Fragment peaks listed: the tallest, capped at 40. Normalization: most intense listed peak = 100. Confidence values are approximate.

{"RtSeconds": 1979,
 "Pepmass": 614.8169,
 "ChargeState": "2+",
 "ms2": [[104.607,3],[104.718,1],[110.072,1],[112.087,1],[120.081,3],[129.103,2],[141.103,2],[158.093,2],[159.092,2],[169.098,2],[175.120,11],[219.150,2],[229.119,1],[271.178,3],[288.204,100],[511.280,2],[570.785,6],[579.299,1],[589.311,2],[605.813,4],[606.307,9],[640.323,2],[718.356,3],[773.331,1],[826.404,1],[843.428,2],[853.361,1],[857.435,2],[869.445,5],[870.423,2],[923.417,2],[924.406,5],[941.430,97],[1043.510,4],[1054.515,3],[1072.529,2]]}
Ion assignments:
112.087 → immonium R-NH3
141.103 → a2
158.093 → y1-NH3
159.092 → immonium W
169.098 → b2
175.120 → y1
229.119 → internal-DL
271.178 → y2-NH3
288.204 → y2
511.280 → b4
570.785 → y8-NH3^2
579.299 → y8^2
589.311 → y4
605.813 → precursor-H2O^2
606.307 → precursor-NH3^2
640.323 → b5
718.356 → y5
826.404 → b6
857.435 → y6-NH3
923.417 → b7-H2O
924.406 → b7-NH3
941.430 → b7
1043.510 → y7-NH3
1054.515 → b8
Likeliest peptide: APWREWDLR
Reliability: confident
Runners-up: -
Formula: C57H81N17O14 | Calculated monoisotopic mass: 1227.6149 Da | Explained intensity: 91% | Taxon: Nitratidesulfovibrio vulgaris | Residues the ladder does not order: W3-R4

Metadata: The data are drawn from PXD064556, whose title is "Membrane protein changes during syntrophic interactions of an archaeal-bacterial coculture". The study covers Nitratidesulfovibrio vulgaris str. Hildenborough and Methanococcus maripaludis S2. Sample conditions: material: whole cells; medium: CCMA medium, anaerobic, 37 °C; time: stationary phase. The peptides come from proteins digested with trypsin. Instrument = Orbitrap Exploris 480; fragmentation = HCD.